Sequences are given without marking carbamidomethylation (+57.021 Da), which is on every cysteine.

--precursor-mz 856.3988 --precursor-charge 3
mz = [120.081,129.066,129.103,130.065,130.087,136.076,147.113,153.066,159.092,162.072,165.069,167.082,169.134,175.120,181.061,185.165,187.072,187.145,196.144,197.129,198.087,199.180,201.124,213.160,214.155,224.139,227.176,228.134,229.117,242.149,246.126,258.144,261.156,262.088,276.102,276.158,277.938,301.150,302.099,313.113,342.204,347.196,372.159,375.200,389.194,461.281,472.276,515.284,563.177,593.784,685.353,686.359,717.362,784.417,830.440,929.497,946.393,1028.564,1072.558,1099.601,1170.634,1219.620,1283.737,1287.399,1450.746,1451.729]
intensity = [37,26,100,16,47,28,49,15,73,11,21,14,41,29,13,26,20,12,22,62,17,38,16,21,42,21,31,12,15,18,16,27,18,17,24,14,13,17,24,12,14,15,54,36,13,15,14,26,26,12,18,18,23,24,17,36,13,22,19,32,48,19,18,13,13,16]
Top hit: QIM[Oxidation]QSWADGEWFTERPELAEK
Confidence: very likely
Calculated monoisotopic mass: 2566.1798 Da | Error: -2.1 ppm | Matched intensity: 35% | Bond coverage: 7 of 20 | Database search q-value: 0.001 | Source protein: Aconitate hydratase B (acnB, B4F0Y3) | Location: 145-165 | Protein's organism: Proteus mirabilis | Order not shown by the fragments: Q1-I2, M3-W11, T13-R15, P16-L18
Annotation:
ion	m/z
y1	147.113
y2	276.158
y3	347.196
y6	686.359
y9	1072.558
y10	1219.620
b2	242.149
y1-H2O	129.103
y1-NH3	130.087
y2-H2O	258.144
b2-H2O	224.139
b3-NH3	372.159
a2	214.155
internal DGE	302.099
Imm-F	120.081
Imm-W	159.092
Probable second peptide in the scan: KGDEIAAVVLQVDAER, charge 2, m/z 856.96; its peaks: y1 175.120, b3 301.150, b7 685.353, b8 784.417, y8 929.497, y9 1028.564, y10 1099.601

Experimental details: Organisms in this study: Candida albicans and Proteus mirabilis HI4320. Recorded for this sample: strain: HI4320; medium: KBM cell culture medium; treatment: none (unconditioned medium); time: 5 h. Proteins were digested with trypsin. Analysis was carried out on Q Exactive HF.